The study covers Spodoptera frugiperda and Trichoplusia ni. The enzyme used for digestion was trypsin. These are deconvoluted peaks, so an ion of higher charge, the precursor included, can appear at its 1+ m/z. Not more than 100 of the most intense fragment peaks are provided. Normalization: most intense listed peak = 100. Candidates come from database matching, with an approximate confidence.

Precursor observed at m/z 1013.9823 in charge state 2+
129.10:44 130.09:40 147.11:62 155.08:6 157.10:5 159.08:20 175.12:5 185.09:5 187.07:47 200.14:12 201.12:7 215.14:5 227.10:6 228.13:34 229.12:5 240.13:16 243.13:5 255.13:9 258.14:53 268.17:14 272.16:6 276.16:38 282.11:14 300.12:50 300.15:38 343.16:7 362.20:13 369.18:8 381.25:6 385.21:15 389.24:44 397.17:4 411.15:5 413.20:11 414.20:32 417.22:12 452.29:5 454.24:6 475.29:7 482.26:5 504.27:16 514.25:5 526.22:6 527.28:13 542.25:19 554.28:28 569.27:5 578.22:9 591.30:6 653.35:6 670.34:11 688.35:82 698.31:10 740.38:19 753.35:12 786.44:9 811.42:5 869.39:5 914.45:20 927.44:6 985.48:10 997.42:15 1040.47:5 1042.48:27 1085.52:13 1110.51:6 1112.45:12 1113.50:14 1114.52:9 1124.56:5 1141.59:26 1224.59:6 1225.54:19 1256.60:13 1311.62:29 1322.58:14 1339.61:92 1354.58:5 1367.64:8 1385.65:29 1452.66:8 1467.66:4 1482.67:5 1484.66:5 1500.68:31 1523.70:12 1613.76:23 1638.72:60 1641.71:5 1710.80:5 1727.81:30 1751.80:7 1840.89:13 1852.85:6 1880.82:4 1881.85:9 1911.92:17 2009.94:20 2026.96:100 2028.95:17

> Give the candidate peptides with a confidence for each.
DALNLDEDRAPEPSDLEK (0.99)

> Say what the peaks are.
- y1, 147.11
- y2, 276.16
- y3, 389.24
- y4, 504.27
- y5, 591.30
- y6, 688.35
- y8, 914.45
- y9, 985.48
- y10, 1141.59
- y11, 1256.60
- y12, 1385.65
- y13, 1500.68
- y14, 1613.76
- y15, 1727.81
- y16, 1840.89
- y17, 1911.92
- b2, 187.07
- b3, 300.15
- b4, 414.20
- b5, 527.28
- b9, 1042.48
- b12, 1339.61
- b14, 1523.70
- b15, 1638.72
- b16, 1751.80
- y1-H2O, 129.10
- y1-NH3, 130.09
- y2-H2O, 258.14
- y6-H2O, 670.34
- y10-NH3, 1124.56
- y12-H2O, 1367.64
- y13-H2O, 1482.67
- b4-NH3, 397.17
- b12-NH3, 1322.58
- a2, 159.08
- a3, 272.16
- a12, 1311.62
- precursor, 2026.96
- internal PS-CO, 157.10
- internal PS, 185.09
- internal LN-CO, 200.14
- internal LD-CO, 201.12
- internal LE-CO, 215.14
- internal PE, 227.10
- internal LN, 228.13
- internal LD, 229.12
- internal LE, 243.13
- internal PSD-H2O, 282.11
- internal PSD, 300.12
- internal NLD, 343.16
- internal PSDL, 413.20
- internal RAPE, 454.24
- internal PEPSD, 526.22
- internal PSDLE, 542.25

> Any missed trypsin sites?
It contains 1, located after R9.

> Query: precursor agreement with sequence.
The m/z calculates to 1013.9818, so the error is +0.5 ppm.

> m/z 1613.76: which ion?
That's y14 at m/z 1613.76, in other words the last 14 residues (LDEDRAPEPSDLEK), charge 1+.